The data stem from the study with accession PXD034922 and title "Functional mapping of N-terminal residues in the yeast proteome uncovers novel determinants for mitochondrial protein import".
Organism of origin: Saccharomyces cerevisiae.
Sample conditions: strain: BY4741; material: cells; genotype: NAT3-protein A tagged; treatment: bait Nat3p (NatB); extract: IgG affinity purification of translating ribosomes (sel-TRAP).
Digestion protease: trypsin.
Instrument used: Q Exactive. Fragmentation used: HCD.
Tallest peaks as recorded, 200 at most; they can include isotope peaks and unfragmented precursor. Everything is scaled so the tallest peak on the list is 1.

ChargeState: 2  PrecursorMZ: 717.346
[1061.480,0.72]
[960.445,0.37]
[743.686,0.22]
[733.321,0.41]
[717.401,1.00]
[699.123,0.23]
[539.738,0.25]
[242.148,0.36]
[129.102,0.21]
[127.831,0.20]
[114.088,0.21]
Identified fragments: [(242.148, "b3"), (733.321, "y7"), (960.445, "b11"), (1061.480, "y11")]
Proposed peptide: AGLMTGGISGDANNR (0.90)
PTMs: none; Theoretical neutral mass: 1432.6729 Da; Matched intensity: 44%; Bond coverage: 4 of 14; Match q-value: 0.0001; Organism: Saccharomyces cerevisiae; Neutral mass: 1432.677 Da; Residues whose order the peaks leave open: A1-L3, T5-I8, S9-D11, A12-R15